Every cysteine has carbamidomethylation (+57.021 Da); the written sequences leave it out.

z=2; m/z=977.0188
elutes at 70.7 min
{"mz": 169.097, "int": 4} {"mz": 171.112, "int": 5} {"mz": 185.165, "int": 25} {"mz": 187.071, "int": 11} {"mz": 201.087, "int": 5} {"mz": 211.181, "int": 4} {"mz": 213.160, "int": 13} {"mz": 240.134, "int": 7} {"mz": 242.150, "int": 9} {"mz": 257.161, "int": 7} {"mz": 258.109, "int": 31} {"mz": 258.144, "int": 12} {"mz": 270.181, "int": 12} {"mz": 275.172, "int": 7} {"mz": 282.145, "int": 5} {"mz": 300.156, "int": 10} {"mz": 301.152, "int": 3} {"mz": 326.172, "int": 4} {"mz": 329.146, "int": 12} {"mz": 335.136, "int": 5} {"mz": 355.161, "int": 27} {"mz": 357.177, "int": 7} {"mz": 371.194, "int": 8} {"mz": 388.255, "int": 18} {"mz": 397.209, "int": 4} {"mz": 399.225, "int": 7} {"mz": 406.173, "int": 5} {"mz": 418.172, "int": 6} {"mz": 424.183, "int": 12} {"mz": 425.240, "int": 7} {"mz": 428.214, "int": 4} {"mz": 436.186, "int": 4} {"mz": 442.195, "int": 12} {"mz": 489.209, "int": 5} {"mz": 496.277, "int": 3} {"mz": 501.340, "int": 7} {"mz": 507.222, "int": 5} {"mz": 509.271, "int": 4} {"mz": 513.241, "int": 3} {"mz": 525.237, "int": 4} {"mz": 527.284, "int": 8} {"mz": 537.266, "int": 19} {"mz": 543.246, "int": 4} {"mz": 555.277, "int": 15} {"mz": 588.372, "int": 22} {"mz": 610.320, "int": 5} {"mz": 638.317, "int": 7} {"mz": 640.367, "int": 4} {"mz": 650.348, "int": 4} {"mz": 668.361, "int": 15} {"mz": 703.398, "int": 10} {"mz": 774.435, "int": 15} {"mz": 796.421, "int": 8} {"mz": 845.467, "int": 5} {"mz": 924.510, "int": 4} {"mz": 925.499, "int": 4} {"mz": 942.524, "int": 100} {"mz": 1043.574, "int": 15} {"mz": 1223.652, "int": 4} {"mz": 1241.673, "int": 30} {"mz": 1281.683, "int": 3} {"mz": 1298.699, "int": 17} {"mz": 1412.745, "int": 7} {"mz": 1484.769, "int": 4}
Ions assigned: 275.172 y2+; 388.255 y3+; 501.340 y4+; 588.372 y5+; 703.398 y6+; 774.435 y7+; 845.467 y8+; 942.524 y9+; 1043.574 y10+; 1241.673 y12+; 1298.699 y13+; 1412.745 y14+; 213.160 b2+; 270.181 b3+; 399.225 b4+; 257.161 y2-H2O+; 258.144 y2-NH3+; 924.510 y9-H2O+; 925.499 y9-NH3+; 1223.652 y12-H2O+; 638.317 b7-NH3+; 185.165 a2+; 169.097 PA internal; 171.112 IG internal; 187.071 GE internal; 201.087 EA internal; 240.134 PAA internal; 242.150 LQ internal; 258.109 GEA internal; 282.145 IGE-H2O internal; 300.156 IGE internal; 329.146 GEAA internal; 355.161 PAAD internal; 357.177 GPTT internal; 371.194 IGEA internal; 397.209 PTTP internal; 442.195 PAADS internal; 555.277 PAADSI internal
Top candidate: VIGEAANGPTTPAADSILQK
Match confidence: 99%
Also possible: none
PTMs: none
Elemental formula: C84H141N23O30
Theoretical neutral mass: 1952.0215 Da
Mass error: +0.8 ppm
Cleavages seen: 15 of 19
Measured neutral mass: 1952.023 Da
Order taken from the database: V1-I2, P9-T10, Q19-K20

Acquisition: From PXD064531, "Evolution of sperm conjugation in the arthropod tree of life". The sample: organism: Cuerna striata; material: spermatostyles (pooled from several males); extract: SDS-PAGE gel slice, in-gel tryptic digest; fraction: gel slice 2. Digestion of the proteins employed trypsin. Spectra from Orbitrap Fusion Lumos.